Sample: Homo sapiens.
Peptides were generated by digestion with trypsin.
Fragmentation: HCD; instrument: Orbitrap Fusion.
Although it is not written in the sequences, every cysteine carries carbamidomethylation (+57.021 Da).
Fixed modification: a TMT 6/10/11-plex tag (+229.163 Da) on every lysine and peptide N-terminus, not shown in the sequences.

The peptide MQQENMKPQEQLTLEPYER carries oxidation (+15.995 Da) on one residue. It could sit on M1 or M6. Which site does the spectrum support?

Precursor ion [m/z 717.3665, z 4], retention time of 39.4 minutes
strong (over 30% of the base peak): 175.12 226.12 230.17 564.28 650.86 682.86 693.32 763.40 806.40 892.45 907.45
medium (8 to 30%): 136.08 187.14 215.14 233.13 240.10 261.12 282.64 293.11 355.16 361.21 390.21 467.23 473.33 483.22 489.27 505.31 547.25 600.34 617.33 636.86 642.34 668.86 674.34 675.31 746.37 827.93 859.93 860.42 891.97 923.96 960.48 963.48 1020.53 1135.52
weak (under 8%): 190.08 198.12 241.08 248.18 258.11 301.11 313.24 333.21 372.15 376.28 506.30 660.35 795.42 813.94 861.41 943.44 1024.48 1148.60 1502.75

Modification site M6, peptide MQQENM(ox)KPQEQLTLEPYER. The modification must be on M6, not on M1, to fit b1 at 361.21, b2 at 489.27 and b3 at 617.33.

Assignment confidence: 99%
Peaks accounted for: 136.08 (imm(Y)); 175.12 (y1); 187.14 (int(LT-28)); 198.12 (int(PQ-28)); 215.14 (int(LT)); 226.12 (int(PQ)); 230.17 (cleaved tag); 233.13 (int(PY-28)); 261.12 (int(PY)); 282.64 (y4(2+)); 293.11 (int(YE)); 333.21 (a1); 355.16 (int(PQE)); 361.21 (b1); 372.15 (int(QEN)); 467.23 (y3); 483.22 (int(PQEQ)); 489.27 (b2); 547.25 (y4-17); 564.28 (y4); 617.33 (b3); 674.34 (b7-17(2+)); 675.31 (y5-18); 682.86 (b7(2+)); 693.32 (y5); 746.37 (b4); 795.42 (b9(2+)); 806.40 (y6); 859.93 (b10(2+)); 907.45 (y7); 923.96 (b11(2+)); 943.44 (b6-64); 1020.53 (y8); 1148.60 (y9); 1502.75 (y12)